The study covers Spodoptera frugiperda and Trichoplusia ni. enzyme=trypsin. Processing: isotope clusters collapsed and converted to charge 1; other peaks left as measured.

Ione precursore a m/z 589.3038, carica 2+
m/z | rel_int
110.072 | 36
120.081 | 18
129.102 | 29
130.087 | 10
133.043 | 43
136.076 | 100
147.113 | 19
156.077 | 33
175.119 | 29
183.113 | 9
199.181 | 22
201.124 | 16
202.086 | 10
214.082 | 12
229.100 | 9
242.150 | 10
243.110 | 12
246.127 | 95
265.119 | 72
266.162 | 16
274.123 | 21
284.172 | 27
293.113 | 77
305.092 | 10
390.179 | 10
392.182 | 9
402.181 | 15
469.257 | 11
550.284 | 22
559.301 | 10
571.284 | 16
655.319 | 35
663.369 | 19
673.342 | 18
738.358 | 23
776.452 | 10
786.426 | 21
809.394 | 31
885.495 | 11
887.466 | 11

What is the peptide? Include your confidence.
YEVLNFQHK
Reliability: firm, 99%

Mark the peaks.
{"y1+": 147.113, "y2+": 284.172, "y4+": 559.301, "y5+": 673.342, "y6+": 786.426, "y7+": 885.495, "b2+": 293.113, "b3+": 392.182, "y1-H2O+": 129.102, "y1-NH3+": 130.087, "y2-H2O+": 266.162, "a2+": 265.119, "internal NFQ": 390.179, "imm. H": 110.072, "imm. F": 120.081, "imm. Y": 136.076}

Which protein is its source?
Thymidylate kinase (LOC118281775, A0A9R0F413, Spodoptera frugiperda), residues 148 to 156 (not unique: other genes encoding it, 1).

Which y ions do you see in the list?
y1, y2, y4, y5, y6 and y7.

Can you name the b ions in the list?
b2 and b3.